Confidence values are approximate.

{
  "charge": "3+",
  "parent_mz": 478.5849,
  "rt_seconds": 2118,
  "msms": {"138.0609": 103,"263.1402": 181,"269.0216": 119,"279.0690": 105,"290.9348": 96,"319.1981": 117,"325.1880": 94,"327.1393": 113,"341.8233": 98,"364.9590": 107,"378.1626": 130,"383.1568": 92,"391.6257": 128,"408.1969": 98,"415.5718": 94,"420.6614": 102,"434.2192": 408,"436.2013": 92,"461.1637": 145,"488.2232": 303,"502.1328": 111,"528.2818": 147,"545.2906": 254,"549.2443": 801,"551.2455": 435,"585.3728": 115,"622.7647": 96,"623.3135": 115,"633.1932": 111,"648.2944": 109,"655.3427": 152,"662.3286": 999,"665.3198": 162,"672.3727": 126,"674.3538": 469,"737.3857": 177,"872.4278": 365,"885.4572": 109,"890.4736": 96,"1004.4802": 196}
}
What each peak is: 434.2192: y3+, 549.2443: y4+, 662.3286: y5+, 1004.4802: y8+, 545.2906: b5+, 872.4278: y7-NH3+, 655.3427: b6-H2O+
Rank 1: TSIKDQVIDMQR [very likely]
Elemental formula: C59H104N18O21S
Monoisotopic mass: 1432.7344 Da
Precursor error: -1.1 ppm
Matched intensity: 40%
Backbone bonds with an ion: 5 of 11
Residues the ladder does not order: T1-K4, Q6-V7, M10-R12

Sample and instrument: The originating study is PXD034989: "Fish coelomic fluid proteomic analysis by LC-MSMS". Enzyme used for proteolysis: trypsin. MS/MS acquired on timsTOF Pro.